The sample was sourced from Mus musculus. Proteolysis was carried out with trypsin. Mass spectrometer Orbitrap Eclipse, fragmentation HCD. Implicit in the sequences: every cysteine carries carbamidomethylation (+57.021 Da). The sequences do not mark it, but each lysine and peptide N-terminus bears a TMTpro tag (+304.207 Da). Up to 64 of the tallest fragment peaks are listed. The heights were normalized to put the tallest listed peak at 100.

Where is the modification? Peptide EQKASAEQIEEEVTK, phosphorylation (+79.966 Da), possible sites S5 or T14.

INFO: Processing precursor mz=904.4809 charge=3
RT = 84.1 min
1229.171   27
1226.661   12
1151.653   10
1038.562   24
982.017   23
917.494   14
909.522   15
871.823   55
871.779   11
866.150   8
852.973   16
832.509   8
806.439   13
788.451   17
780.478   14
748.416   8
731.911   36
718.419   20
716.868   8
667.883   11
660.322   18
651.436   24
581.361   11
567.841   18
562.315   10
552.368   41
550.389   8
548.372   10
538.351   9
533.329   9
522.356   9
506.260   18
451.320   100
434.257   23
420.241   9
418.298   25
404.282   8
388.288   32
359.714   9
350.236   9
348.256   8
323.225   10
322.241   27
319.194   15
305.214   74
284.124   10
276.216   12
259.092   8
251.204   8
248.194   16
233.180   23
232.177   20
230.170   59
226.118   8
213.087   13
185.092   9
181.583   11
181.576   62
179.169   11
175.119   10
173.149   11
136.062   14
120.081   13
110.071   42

The modification is assigned to S5: EQKAS[Phospho]AEQIEEEVTK. Localization to S5 is in line with y(2) at 552.368, y(3) at 651.436 and y(6) at 1038.562; localization to T14 is not.

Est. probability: 99%
Identified fragments:
intact tag	305.214
b(1)	434.257
y(1)	451.320
b(4)++	533.329
y(2)	552.368
b(2)	562.315
b(5)-H3PO4++	567.841
y(3)	651.436
b(7)-H3PO4++	667.883
b(7)++	716.868
b(8)-H3PO4++	731.911
y(4)	780.478
b(9)-H3PO4++	788.451
b(10)-H3PO4++	852.973
precursor-H3PO4+++	871.823
y(5)	909.522
b(11)-H3PO4++	917.494
b(12)-H3PO4++	982.017
y(6)	1038.562
y(7)	1151.653